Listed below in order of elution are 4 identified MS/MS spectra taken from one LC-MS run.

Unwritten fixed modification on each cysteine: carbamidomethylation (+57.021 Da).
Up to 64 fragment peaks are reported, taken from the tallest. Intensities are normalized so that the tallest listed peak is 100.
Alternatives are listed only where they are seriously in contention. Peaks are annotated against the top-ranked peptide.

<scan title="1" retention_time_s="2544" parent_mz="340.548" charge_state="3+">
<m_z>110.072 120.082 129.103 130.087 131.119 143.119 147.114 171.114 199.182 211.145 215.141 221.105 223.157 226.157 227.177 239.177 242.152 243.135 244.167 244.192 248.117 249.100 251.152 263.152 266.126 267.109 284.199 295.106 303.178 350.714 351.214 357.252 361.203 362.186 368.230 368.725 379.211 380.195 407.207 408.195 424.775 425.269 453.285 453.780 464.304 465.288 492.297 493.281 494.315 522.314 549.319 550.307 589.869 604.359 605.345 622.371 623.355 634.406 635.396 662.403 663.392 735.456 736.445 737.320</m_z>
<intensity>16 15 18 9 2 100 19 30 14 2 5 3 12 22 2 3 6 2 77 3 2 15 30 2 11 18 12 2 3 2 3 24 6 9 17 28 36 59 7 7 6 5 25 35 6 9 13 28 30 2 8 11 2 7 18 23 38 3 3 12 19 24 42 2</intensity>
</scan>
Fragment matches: y1 +K 147.114, y2 +P 244.167, y3 +L 357.252, y4 +H 494.315, y5 +Q(+0.98) 623.355, y6 +I 736.445, y6++ 368.725, y7++ +L 425.269, y8++ +G 453.780, b2 +IG 171.114, b3 +L 284.199, b6 +IQ(+0.98)H 663.392, y1-H2O 129.103, y1-NH3 130.087, y2-H2O 226.157, a2 143.119, a6 635.396, internal LI-CO 199.182, internal LP 211.145, internal IQ(+0.98)-CO 215.141, internal HL-CO 223.157, internal LI 227.177, internal IQ(+0.98) 243.135, internal HL 251.152, internal Q(+0.98)H 267.109, internal IQ(+0.98)H 380.195, internal LIQ(+0.98)H 493.281, imm(H) 110.072
Assignment: IGLIQ(+0.98)HLPK
Posterior probability: 95%
Other possibilities: IGLIQHLPK picked at isotope +1 (5%)
Deamidation and a 13C precursor both add about 1 Da.
Mods: deamidation on Q5
Share of listed intensity explained: 68%
Bonds covered: 8 of 8
Species: Homo sapiens

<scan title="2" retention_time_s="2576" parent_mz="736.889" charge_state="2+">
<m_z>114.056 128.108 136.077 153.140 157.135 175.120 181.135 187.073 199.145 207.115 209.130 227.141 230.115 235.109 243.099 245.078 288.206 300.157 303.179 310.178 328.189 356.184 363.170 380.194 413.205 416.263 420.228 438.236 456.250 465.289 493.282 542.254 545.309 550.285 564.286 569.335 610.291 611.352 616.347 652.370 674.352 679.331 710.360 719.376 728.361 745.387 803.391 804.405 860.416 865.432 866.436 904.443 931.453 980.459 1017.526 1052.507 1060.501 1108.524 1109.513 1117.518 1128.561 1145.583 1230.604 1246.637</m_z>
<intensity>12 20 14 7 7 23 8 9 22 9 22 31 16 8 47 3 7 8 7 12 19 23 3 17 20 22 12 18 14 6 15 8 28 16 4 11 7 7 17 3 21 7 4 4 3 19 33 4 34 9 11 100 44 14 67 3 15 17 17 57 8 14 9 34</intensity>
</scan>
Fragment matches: y1 +R 175.120, y2 +I 288.206, y3 +Q 416.263, y4 +E 545.309, y5 +E 674.352, y6 +E 803.391, y7 +T 904.443, y8 +L 1017.526, y9 +Q 1145.583, y10 +T 1246.637, b2 +(+42.01)-LA 227.141, b3 +T 328.189, b4 +Q 456.250, b5 +L 569.335, y9-NH3 1128.561, b2-H2O 209.130, b3-H2O 310.178, b4-H2O 438.236, b6-H2O 652.370, a1 128.108, a2 199.145, internal TQ 230.115
Assignment: (+42.01)-LATQLTEEEQIR
Posterior probability: 99%
Other possibilities: none in contention
Mods: acetylation on the N-terminus
Share of listed intensity explained: 49%
Bonds covered: 10 of 11
Species: Homo sapiens

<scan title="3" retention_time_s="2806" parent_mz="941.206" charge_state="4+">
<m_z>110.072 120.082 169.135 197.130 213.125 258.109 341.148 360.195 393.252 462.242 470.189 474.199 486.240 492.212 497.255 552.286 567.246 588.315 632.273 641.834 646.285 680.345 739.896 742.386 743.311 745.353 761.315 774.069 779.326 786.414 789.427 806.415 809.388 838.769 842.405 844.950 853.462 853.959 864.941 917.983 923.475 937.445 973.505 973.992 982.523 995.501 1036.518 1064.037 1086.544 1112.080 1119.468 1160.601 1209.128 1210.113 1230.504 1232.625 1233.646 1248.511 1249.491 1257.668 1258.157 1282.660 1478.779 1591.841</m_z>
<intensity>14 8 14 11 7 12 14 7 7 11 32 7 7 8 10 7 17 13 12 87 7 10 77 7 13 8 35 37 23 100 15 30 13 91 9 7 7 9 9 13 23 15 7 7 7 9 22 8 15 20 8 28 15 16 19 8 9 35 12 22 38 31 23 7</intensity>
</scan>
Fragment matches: y5 588.315, y7 +PT 786.414, y8 +H 923.475, y8++ 462.242, y9 +Y 1086.544, y11 +PV 1282.660, y11++ 641.834, y13 +PV 1478.779, y13++ 739.896, y14++ +V 789.427, y15++ +Q 853.462, y16++ +E 917.983, y19++ +PYQ 1112.080, y20++ +P 1160.601, y20+++ 774.069, y21++ +P 1209.128, y21+++ 806.415, y22+++ +P 838.769, b5 492.212, b8 +GTE 779.326, b11 +PDQ 1119.468, b12 +E 1248.511, y15-NH3++ 844.950, y17-NH3++ 973.505, b5-H2O 474.199, b7-H2O 632.273, b8-H2O 761.315, b12-H2O 1230.504, internal VP-CO 169.135, internal VP 197.130, internal QE 258.109, internal PDQ 341.148, internal PVY 360.195, internal VPVP 393.252, internal EPDQ 470.189, internal PPYQ 486.240, internal PVYH 497.255, internal PPPPY 552.286, internal PDQEP 567.246, internal PYQEQ 646.285, internal PPPPYQ 680.345, internal PYQEQV 745.353, imm(H) 110.072, imm(F) 120.082, y15++ M+1 853.959
Assignment: ASFGEGTEPDQEPPPPYQEQVPVPVYHPTPSQTR
Posterior probability: 90%
Other possibilities: none in contention
Mods: none
Share of listed intensity explained: 81%
Bonds covered: 16 of 33
Species: Homo sapiens

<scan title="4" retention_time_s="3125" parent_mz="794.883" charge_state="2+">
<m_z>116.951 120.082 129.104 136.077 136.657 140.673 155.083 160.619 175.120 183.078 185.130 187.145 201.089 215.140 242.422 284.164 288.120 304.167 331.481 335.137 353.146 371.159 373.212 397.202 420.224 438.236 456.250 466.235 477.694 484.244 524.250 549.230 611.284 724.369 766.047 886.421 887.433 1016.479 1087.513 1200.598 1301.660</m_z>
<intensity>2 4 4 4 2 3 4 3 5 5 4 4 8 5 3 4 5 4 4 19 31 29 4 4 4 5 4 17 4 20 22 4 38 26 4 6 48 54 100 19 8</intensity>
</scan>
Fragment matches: y1 +R 175.120, y2 +Q(+0.98) 304.167, y4 +GY 524.250, y5 +S 611.284, y6 +I 724.369, y7 +Y 887.433, y8 +E 1016.479, y9 +A 1087.513, y10 +I 1200.598, y11 +T 1301.660, b2 +EA 201.089, b3 +S 288.120, b2-H2O 183.078, b4-H2O 371.159, b5-H2O 484.244, internal IA 185.130, internal TI-CO 187.145, internal TI 215.140, internal ASTI 373.212, imm(Y) 136.077
Assignment: EASTIAEYISGYQ(+0.98)R
Posterior probability: 99%
Other possibilities: none in contention
Mods: deamidation on Q13
Share of listed intensity explained: 75%
Bonds covered: 11 of 13
Species: Homo sapiens

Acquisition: The sample under study is from Homo sapiens. Digestion: trypsin. Fragmentation used: HCD.